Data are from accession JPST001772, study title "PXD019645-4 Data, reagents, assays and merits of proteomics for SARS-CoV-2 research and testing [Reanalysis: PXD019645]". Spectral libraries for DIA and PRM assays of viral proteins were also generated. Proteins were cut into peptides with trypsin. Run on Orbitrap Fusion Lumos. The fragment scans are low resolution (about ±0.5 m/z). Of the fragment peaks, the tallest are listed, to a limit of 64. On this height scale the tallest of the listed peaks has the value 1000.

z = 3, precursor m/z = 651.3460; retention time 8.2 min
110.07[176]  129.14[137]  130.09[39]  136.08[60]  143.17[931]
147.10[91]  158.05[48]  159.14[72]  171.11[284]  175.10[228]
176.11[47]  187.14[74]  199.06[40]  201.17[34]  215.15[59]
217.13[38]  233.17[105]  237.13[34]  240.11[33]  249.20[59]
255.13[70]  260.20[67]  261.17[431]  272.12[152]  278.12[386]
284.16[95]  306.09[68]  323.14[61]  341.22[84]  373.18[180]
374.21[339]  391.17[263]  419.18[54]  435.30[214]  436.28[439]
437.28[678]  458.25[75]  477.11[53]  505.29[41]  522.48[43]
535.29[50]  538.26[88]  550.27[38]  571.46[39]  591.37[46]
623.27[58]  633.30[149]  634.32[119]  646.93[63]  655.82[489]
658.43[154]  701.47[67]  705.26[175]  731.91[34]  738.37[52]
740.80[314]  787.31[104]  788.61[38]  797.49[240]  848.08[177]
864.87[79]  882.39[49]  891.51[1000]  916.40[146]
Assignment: AVSTIAVHEKEESLWPR (high)
Formula: C87H138N24O27
Theoretical neutral mass: 1951.0163 Da
Share of listed intensity explained: 49%
Assignments: 110.07 is H immonium; 143.17 is a2; 158.05 is y1-NH3; 159.14 is W immonium; 171.11 is b2; 175.10 is y1; 240.11 is b3-H2O; 255.13 is y2-NH3; 272.12 is y2; 341.22 is b4-H2O; 458.25 is y3; 571.46 is y4; 655.82 is y10^2+; 658.43 is y5; 705.26 is y11^2+; 731.91 is y12-H2O^2+; 740.80 is y12^2+; 787.31 is y6; 797.49 is y13^2+; 848.08 is y14^2+; 891.51 is y15^2+; 916.40 is y7